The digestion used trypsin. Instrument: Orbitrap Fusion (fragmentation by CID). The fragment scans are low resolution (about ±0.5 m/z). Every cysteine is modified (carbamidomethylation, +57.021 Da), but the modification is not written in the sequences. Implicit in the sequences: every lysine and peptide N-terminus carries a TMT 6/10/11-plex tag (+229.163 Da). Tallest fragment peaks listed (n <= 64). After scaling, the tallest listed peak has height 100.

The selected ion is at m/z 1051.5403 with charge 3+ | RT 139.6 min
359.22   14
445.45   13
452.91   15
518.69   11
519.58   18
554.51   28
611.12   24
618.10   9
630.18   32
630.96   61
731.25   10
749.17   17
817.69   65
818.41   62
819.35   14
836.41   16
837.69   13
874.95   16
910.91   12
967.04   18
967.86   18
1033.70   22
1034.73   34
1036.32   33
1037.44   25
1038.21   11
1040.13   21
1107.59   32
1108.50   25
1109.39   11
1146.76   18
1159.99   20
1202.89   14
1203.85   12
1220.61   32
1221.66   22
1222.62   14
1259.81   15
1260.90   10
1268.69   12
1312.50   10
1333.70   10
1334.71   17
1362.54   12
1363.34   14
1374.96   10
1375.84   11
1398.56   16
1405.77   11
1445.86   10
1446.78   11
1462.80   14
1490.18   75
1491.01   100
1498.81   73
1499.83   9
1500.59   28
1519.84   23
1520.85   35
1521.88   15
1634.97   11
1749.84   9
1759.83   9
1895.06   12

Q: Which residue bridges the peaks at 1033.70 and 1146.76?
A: Taking the difference yields 113.06, in agreement with leucine or isoleucine (L/I), residue mass 113.08.

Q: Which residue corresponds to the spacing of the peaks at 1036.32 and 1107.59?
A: The interval measures 71.27 and matches alanine (A), residue mass 71.04.

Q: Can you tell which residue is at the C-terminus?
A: R (arginine).

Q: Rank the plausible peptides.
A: EATSMSAEAILADSTADLIEQEKDR
Reliability: confident

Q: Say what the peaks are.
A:
* 452.91 = y5 2+
* 1033.70 = y6
* 1146.76 = y7
* 1259.81 = y8
* 1374.96 = y9
* 1445.86 = y10
* 817.69 = y12 2+
* 910.91 = y14 2+
* 967.04 = y15 2+
* 1202.89 = y20 2+
* 1362.54 = y23 2+
* 359.22 = b1
* 836.41 = b6
* 1036.32 = b8
* 1107.59 = b9
* 554.51 = b9 2+
* 1220.61 = b10
* 611.12 = b10 2+
* 1333.70 = b11
* 1519.84 = b13
* 1490.18 = b24 2+
* 818.41 = b6-H2O
* 874.95 = y13 2+ or y22 3+
* 819.35 = b6-H2O M+1
* 1037.44 = b8 M+1
* 1108.50 = b9 M+1
* 1221.66 = b10 M+1
* 1260.90 = y8 M+1

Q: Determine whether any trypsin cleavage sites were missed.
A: Count: 1. Location: after K23.

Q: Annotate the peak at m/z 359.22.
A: m/z 359.22 represents b1, namely the first residue (E), charge 1+.